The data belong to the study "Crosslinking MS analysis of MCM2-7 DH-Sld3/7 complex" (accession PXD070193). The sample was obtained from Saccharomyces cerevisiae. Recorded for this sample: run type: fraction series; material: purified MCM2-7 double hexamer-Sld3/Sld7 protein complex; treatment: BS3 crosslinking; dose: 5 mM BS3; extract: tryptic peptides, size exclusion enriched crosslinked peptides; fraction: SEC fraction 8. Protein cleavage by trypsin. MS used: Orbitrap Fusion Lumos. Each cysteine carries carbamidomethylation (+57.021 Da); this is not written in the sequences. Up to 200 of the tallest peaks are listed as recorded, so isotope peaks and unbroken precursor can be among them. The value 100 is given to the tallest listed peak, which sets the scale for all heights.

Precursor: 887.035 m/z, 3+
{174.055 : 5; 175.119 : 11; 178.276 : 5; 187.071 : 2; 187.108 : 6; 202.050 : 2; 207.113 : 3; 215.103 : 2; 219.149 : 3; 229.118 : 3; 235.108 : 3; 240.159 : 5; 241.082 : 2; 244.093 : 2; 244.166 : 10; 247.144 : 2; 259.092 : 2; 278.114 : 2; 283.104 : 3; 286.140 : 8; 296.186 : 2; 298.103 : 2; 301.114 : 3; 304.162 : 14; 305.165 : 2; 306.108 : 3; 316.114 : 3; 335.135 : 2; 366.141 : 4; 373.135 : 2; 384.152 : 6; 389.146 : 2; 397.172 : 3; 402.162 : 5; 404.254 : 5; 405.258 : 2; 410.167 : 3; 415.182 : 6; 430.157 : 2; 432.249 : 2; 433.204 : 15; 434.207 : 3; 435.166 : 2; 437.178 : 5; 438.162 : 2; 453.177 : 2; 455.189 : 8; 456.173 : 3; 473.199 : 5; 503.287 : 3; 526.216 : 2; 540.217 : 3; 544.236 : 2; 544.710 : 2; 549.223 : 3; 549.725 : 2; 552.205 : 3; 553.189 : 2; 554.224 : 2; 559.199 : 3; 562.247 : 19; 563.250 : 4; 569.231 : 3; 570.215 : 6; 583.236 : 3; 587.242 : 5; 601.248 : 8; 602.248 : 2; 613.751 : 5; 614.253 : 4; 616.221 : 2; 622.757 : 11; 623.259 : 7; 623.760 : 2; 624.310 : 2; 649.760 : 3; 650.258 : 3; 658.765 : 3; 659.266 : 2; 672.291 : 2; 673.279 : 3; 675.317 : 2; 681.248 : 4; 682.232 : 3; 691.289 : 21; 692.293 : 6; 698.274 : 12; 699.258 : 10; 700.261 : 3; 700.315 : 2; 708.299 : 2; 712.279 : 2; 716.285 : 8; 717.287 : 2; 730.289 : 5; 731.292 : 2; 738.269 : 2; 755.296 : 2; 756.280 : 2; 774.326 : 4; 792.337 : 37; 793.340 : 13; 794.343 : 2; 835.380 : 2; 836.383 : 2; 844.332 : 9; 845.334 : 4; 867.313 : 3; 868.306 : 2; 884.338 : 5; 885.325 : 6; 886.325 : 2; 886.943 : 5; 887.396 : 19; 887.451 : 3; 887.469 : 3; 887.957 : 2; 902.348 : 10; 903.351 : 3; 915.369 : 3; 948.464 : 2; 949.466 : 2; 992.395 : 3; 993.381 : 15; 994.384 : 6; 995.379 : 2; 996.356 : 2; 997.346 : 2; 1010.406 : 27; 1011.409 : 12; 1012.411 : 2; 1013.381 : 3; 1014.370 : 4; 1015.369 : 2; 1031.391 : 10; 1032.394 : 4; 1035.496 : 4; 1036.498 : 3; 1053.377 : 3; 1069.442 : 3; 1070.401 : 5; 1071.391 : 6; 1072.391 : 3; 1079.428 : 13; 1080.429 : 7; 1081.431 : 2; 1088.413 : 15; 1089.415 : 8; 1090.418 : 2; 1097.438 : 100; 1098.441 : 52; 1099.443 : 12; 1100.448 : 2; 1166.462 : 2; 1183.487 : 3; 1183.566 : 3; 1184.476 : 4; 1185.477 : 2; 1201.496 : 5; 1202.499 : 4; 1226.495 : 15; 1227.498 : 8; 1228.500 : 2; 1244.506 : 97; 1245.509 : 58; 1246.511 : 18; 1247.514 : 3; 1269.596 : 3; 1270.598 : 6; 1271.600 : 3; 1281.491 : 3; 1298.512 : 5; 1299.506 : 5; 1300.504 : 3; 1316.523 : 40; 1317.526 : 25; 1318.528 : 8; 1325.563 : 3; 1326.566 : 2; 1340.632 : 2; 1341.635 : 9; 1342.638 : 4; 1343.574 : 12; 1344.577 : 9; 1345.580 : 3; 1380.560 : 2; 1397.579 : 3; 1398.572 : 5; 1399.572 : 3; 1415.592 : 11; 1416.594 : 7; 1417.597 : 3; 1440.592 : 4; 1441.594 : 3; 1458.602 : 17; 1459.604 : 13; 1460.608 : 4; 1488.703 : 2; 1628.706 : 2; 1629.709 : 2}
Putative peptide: EGNTANEGEEGLDVFSW[Dioxidation]TEEEER 0.90
Mods: dioxidation on W17; Cleavages seen: 20 of 22; Observed mass: 2658.083 Da; Residues whose order the peaks leave open: E1-G2, G8-E9
What each peak is: 175.119 y1, 187.071 b2, 187.108 int DV-CO, 207.113 int FS-CO, 215.103 int DV, 219.149 int VF-CO, 229.118 int LD, 235.108 int FS, 241.082 int EE-H2O, 244.093 int NE, 247.144 int VF, 259.092 int EE, 278.114 int SW[Dioxidation]-CO, 283.104 b3-H2O, 286.140 int GLD, 298.103 int EGE-H2O, 301.114 b3, 304.162 y2, 305.165 y2 M+1, 306.108 int SW[Dioxidation], 316.114 int EGE, 373.135 int GEEG, 384.152 b4-H2O, 402.162 b4, 415.182 int EGLD, 430.157 int NEGE, 433.204 y3, 434.207 y3 M+1, 435.166 int FSW[Dioxidation]-H2O, 453.177 int FSW[Dioxidation], 455.189 b5-H2O, 456.173 b5-NH3, 473.199 b5, 540.217 y8-H2O²⁺, 544.236 y4-H2O, 549.223 y8²⁺, 549.725 y8²⁺ M+1, 554.224 int FSW[Dioxidation]T, 562.247 y4, 563.250 y4 M+1, 569.231 b6-H2O, 570.215 b6-NH3, 587.242 b6, 613.751 y9-H2O²⁺, 614.253 y9-H2O²⁺ M+1, 622.757 y9²⁺, 623.259 y9²⁺ M+1, 623.760 y9²⁺ M+2, 672.291 y10²⁺, 673.279 y5-H2O, 691.289 y5, 692.293 y5 M+1, 698.274 b7-H2O, 699.258 b7-NH3, 700.261 b7-NH3 M+1, 716.285 b7, 717.287 b7 M+1, 755.296 b8-H2O, 756.280 b8-NH3, 774.326 y6-H2O, 792.337 y6, 793.340 y6 M+1, 794.343 y6 M+2, 884.338 b9-H2O, 885.325 b9-NH3, 886.325 b9-NH3 M+1, 902.348 b9, 903.351 b9 M+1, 992.395 y7-H2O, 993.381 y7-NH3, 994.384 y7-NH3 M+1, 995.379 y7-NH3 M+2, 1010.406 y7, 1011.409 y7 M+1, 1012.411 y7 M+2, 1013.381 b10-H2O, 1014.370 b10-NH3, 1015.369 b10-NH3 M+1, 1031.391 b10, 1032.394 b10 M+1, 1070.401 b11-H2O, 1071.391 b11-NH3, 1072.391 b11-NH3 M+1, 1079.428 y8-H2O, 1080.429 y8-H2O M+1, 1081.431 y8-H2O M+2, 1088.413 b11, 1089.415 b11 M+1, 1090.418 b11 M+2, 1097.438 y8, 1098.441 y8 M+1, 1099.443 y8 M+2, 1100.448 y8 M+3, 1183.487 b12-H2O, 1184.476 b12-NH3, 1185.477 b12-NH3 M+1, 1201.496 b12, 1202.499 b12 M+1, 1226.495 y9-H2O, 1227.498 y9-H2O M+1, 1228.500 y9-H2O M+2, 1244.506 y9, 1245.509 y9 M+1, 1246.511 y9 M+2, 1247.514 y9 M+3, 1298.512 b13-H2O, 1299.506 b13-NH3, 1300.504 b13-NH3 M+1, 1316.523 b13, 1317.526 b13 M+1, 1318.528 b13 M+2, 1325.563 y10-H2O, 1326.566 y10-H2O M+1, 1343.574 y10, 1344.577 y10 M+1, 1345.580 y10 M+2, 1397.579 b14-H2O, 1398.572 b14-NH3, 1399.572 b14-NH3 M+1, 1415.592 b14, 1416.594 b14 M+1, 1417.597 b14 M+2, 1440.592 y11-H2O, 1441.594 y11-H2O M+1, 1458.602 y11, 1459.604 y11 M+1, 1460.608 y11 M+2, 1628.706 y13, 1629.709 y13 M+1